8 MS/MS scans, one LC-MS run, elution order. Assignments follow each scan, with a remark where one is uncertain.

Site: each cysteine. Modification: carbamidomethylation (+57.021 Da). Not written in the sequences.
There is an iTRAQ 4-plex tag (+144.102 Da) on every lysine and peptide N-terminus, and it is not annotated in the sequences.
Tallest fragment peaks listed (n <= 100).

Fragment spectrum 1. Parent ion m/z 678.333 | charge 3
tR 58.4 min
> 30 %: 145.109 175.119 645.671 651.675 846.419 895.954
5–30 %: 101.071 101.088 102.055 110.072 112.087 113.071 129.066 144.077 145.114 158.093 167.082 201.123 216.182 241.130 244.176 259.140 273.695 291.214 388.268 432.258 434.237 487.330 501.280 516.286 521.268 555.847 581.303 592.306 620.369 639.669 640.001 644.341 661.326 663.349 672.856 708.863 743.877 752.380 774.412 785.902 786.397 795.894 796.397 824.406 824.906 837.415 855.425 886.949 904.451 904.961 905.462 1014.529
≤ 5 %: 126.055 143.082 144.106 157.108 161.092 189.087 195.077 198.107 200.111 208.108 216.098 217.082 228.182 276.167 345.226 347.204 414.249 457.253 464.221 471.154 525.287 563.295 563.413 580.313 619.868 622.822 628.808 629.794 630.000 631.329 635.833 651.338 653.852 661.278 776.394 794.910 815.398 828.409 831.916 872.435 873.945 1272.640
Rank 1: VTSSQQQTRIS(ph)ASSATR isolated at M+1 (fairly high); alternatively VTSS(ph)QQQ(deam)TRISASSATR (very low)
Protein: Paxillin (Pxn, Q8VI36)
Peak assignments for the leading candidate: imm(Q) 101.071, imm(R-NH3) 112.087, intact tag 145.109, y1-H2O 157.108, y1-NH3 158.093, y1 175.119, a1 216.182, b1 244.176, y2-NH3 259.140, y2 276.167, b2 345.226, y3 347.204, b3-H2O 414.249, b3 432.258, y4 434.237, b4-H2O 501.280, y10-H3PO4++ 516.286, y5 521.268, y11-H3PO4++ 580.313, y6 592.306, y12-H3PO4++ 644.341, y7-H3PO4 661.326, y8-H3PO4 774.412

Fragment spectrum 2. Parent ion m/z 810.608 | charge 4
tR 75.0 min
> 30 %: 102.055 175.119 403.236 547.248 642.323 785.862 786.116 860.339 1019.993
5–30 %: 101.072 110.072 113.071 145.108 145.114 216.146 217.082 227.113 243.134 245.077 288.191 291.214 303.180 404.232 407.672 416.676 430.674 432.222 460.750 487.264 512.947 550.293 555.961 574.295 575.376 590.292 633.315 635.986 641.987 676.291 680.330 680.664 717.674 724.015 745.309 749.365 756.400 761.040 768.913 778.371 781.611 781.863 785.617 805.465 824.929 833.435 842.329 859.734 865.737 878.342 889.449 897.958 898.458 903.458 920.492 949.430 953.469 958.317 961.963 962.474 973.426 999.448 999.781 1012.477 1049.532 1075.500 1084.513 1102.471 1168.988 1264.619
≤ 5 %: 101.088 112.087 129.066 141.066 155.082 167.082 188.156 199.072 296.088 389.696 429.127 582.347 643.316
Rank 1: ASEDES(ph)DLEDEEEKSQEDTEQKR isolated at M+1 (high)
Protein: DNA replication licensing factor MCM3 (Mcm3, P25206)
Peak assignments: imm(Q) 101.072, imm(E) 102.055, imm(R-NH3) 112.087, intact tag 145.108, y1 175.119, int(SE-H2O) 199.072, b1 216.146, int(SE) 217.082, int(LE) 243.134, int(ED) 245.077, y3++ 288.191, b2 303.180, y5++ 403.236, b3 432.222, y6++ 460.750, y10+++ 512.947, b4 547.248, y11+++ 555.961, y3 575.376, y13+++ 641.987, y13+++ isotope 642.323, b5 676.291, y14+++ 680.330, y14+++ isotope 680.664, b6-H3PO4 745.309, y16+++ 761.040, y10++ 768.913, precursor-H3PO4++++ 785.862, precursor-H3PO4++++ isotope 786.116, y5 805.465, y11-NH3++ 824.929, y11++ 833.435, b7-H3PO4 860.339, y12-NH3++ 889.449, y12++ 897.958, y12++ isotope 898.458, y6-NH3 903.458, y6 920.492, y13-H2O++ 953.469, b7 958.317, y13++ 962.474, b8-H3PO4 973.426, y14++ 1019.993, y7 1049.532, y15-H2O++ 1075.500, y15++ 1084.513, b9-H3PO4 1102.471, y9 1264.619

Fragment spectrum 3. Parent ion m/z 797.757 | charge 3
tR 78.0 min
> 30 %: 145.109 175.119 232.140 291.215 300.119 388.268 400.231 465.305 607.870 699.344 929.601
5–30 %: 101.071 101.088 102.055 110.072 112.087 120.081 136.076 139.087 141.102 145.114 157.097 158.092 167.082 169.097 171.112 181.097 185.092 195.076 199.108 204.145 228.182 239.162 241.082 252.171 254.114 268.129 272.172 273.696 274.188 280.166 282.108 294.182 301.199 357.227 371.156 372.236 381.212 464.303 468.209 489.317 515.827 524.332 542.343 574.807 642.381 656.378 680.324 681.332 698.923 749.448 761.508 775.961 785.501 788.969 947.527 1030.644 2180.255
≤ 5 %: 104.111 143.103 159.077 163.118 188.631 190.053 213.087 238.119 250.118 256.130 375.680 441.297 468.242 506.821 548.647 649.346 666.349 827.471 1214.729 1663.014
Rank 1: SPAPSNPTLS(ph)PSTPAKTPK isolated at M+1 (fairly high)
Protein: Myb-binding protein 1A (Mybbp1a, Q7TPV4)
Peak assignments: int(PA-CO) 141.102, intact tag 145.109, int(PS-CO) 157.097, int(PS-H2O) 167.082, int(PA) 169.097, int(PT-CO) 171.112, int(PT-H2O) 181.097, int(PS) 185.092, int(PT) 199.108, a1 204.145, b1 232.140, int(APS-H2O) 238.119, int(APS) 256.130, y1-NH3 274.188, y1 291.215, a2 301.199, a3 372.236, y2 388.268, b3 400.231, int(PAK) 441.297, y6++ 465.305, y3 489.317, y7-H2O++ 506.821, y7++ 515.827, int(TPAK) 542.343, y9++ 607.870, y10-H3PO4++ 642.381, b6-NH3 681.332, y11-H3PO4++ 698.923, y12-H3PO4++ 749.448, y4 761.508, y6 929.601, y7 1030.644, y9 1214.729

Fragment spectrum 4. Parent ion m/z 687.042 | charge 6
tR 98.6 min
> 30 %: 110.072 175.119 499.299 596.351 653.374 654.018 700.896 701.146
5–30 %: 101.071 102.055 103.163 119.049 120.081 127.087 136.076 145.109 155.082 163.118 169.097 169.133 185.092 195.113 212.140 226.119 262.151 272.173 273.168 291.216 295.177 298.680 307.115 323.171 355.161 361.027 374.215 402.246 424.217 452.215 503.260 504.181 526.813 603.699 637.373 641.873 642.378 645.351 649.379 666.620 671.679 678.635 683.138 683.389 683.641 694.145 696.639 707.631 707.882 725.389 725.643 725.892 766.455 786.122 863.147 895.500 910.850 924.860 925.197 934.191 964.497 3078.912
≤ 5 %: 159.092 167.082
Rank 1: QTPQAPQS(ph)PRRPPHPLPPRLTIHAPPQELGPPVQR isolated at M+2 (medium); alternatively QTPQAPQS(ph)PRRPPHPLPPRLTIHAPPQ(deam)ELGPPVQR isolated at M+1 (very low)
The extra dalton could be deamidation or an isotope peak.
Protein: Nucleoprotein TPR (Tpr, F6ZDS4)
Peak assignments for the leading candidate: imm(Q) 101.071, imm(E) 102.055, imm(H) 110.072, intact tag 145.109, y1 175.119, b1 273.168, y5++ 298.680, int(PPQ) 323.171, int(PQE) 355.161, b2 374.215, y3 402.246, int(PPQE) 452.215, y4 499.299, y5 596.351, y6 653.374, b16+++ 671.679, y7 766.455, y8 895.500, y25+++ 934.191, b8-H3PO4 964.497

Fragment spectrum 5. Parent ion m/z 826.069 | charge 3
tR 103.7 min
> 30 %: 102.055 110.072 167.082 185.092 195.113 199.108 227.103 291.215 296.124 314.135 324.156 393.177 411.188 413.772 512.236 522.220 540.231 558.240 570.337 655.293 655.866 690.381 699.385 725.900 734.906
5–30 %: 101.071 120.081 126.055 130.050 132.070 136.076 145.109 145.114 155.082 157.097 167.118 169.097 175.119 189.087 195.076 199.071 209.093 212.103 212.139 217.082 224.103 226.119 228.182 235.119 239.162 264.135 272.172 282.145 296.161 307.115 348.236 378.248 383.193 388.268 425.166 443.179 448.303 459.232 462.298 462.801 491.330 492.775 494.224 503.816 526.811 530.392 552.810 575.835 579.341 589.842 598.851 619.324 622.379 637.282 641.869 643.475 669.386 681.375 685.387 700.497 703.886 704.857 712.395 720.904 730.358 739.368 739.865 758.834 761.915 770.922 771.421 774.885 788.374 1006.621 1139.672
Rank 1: LKLGGSPTN(deam)GNS(ph)AAPSPPESEP (medium)
Peak assignments: imm(E) 102.055, intact tag 145.109, y2-H2O 227.103, int(PSP-H2O) 264.135, int(PSP) 282.145, y3-H2O 314.135, int(PPE) 324.156, int(SPPE) 411.188, b6-H2O++ 413.772, y4-H2O 443.179, b7-H2O++ 462.298, b7-H2O++ isotope 462.801, b2 530.392, y5-H2O 540.231, y5 558.240, b9-H2O++ 570.337, b9++ 579.341, b10-H2O++ 598.851, y6-H2O 637.282, b3 643.475, y6 655.293, b11-H2O++ 655.866, b12-H3PO4++ 699.385, b4 700.497, b13-H3PO4++ 734.906, b12-H2O++ 739.368, b12-NH3++ 739.865, b13-H2O++ 774.885, b9-H2O 1139.672

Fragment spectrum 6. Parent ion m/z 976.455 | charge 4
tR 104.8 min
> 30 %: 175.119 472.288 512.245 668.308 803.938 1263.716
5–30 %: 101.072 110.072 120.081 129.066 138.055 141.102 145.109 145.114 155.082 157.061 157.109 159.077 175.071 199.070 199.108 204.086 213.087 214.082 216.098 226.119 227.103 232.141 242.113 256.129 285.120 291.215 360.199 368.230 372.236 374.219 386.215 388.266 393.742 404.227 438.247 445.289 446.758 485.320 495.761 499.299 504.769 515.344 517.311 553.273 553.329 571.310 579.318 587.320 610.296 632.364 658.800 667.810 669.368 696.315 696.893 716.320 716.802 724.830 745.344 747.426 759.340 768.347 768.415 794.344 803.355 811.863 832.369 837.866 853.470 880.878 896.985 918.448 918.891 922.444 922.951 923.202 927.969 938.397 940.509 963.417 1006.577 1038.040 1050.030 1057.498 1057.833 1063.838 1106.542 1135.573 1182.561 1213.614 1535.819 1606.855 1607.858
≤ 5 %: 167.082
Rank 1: LTRYS(ph)QDDNDGGSSSSGASSVAGSQGTVFKDSPLR isolated at M+1 (fairly high)
Peak assignments: imm(Q) 101.072, imm(F) 120.081, int(GA) 129.066, intact tag 145.109, int(SS-H2O) 157.061, y1-H2O 157.109, int(AS) 159.077, int(SS) 175.071, y1 175.119, int(SQ) 216.098, y3-NH3 368.230, b5-H3PO4++ 374.219, b6-H3PO4++ 438.247, y4 472.288, b7-H3PO4++ 495.761, b3 515.344, b8-H3PO4++ 553.273, y8++ 553.329, y5 587.320, b9-H3PO4++ 610.296, y10++ 632.364, b10-H3PO4++ 667.810, b10-H3PO4++ isotope 668.308, b11-H3PO4++ 696.315, b10++ 716.802, b12-H3PO4++ 724.830, b5-H3PO4 747.426, b13-H3PO4++ 768.347, y13++ 768.415, y14++ 803.938, b14-H3PO4++ 811.863, y15++ 853.470, y16++ 896.985, y17++ 940.509, y7 1006.577, y10 1263.716, y13 1535.819, y14 1606.855, y14 isotope 1607.858

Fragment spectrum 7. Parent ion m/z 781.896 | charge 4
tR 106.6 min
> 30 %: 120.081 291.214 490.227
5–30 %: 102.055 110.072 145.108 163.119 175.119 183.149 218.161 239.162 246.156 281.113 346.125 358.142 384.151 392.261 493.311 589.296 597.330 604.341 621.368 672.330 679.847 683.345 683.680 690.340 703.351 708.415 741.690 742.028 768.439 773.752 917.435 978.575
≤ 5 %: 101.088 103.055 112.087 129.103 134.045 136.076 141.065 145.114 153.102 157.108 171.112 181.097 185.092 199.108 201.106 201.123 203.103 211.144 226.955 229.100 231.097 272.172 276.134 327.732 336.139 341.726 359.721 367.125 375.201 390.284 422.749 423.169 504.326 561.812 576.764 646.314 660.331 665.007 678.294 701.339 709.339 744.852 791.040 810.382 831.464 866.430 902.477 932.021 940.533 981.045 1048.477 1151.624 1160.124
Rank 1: TEDVTPMEVTSEKRSS(ph)PIFQTTK isolated at M+1 (low); alternatively TEDVTPMEVTS(ph)EKRSSPIFQTTK isolated at M+1 (very low); alternatively TEDVTPMEVTSEKRS(ph)SPIFQTTK isolated at M+1 (very low); alternatively TEDVTPMEVT(ph)SEKRSSPIFQTTK isolated at M+1 (very low)
The fragments leave the site open.
Protein: Nuclear factor of activated T-cells 5 (Nfat5, Q9WV30)
Peak assignments for the leading candidate: imm(E) 102.055, imm(R-NH3) 112.087, imm(F) 120.081, intact tag 145.108, int(TP-CO) 171.112, int(TP-H2O) 181.097, int(PI-CO) 183.149, int(TT-H2O) 185.092, int(TP) 199.108, int(PM-CO) 201.106, int(VT) 201.123, int(TT) 203.103, int(PI) 211.144, a1 218.161, int(PM) 229.100, b1 246.156, int(FQ) 276.134, y1 291.214, int(PME) 358.142, b2 375.201, y2 392.261, b3 490.227, y3 493.311, b4 589.296, y12+++ 597.330, y4-NH3 604.341, y4 621.368, b15+++ 660.331, b5-H2O 672.330, b5 690.340, y5 768.439, y14-H3PO4++ 940.533, y7 978.575

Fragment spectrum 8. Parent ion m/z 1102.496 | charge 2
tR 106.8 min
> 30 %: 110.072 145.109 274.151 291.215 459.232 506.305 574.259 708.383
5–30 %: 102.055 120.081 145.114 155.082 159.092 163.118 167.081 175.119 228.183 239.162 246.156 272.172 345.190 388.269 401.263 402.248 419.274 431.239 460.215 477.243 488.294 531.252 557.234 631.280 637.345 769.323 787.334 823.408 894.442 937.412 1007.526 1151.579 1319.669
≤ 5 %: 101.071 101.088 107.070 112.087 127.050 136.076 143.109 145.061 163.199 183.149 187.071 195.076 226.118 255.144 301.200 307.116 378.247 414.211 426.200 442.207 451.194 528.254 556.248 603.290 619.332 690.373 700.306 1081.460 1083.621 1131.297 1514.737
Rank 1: EANN(deam)GS(ph)SPAGSLADAMSQK (fairly high)
Protein: Signal transducer and activator of transcription 5B (Stat5b, P42232)
Peak assignments: imm(Q) 101.071, imm(E) 102.055, int(GS-H2O) 127.050, int(GS) 145.061, intact tag 145.109, int(AD) 187.071, int(PAG) 226.118, a1 246.156, b1 274.151, y1 291.215, b2 345.190, y2-H2O 401.263, y2-NH3 402.248, y2 419.274, a3 431.239, b3-NH3 442.207, b3 459.232, y3-H2O 488.294, y3 506.305, b4-H2O 556.248, b4-NH3 557.234, b4 574.259, y4-H2O 619.332, b5 631.280, y4 637.345, y5-H2O 690.373, b6-H3PO4 700.306, y5 708.383, b7-H3PO4 787.334, y6 823.408, y7 894.442, y8 1007.526, y10 1151.579, y12 1319.669

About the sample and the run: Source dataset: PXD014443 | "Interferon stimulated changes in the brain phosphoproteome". Sample: Mus musculus. Cleavage enzyme: trypsin. MS used: Q Exactive.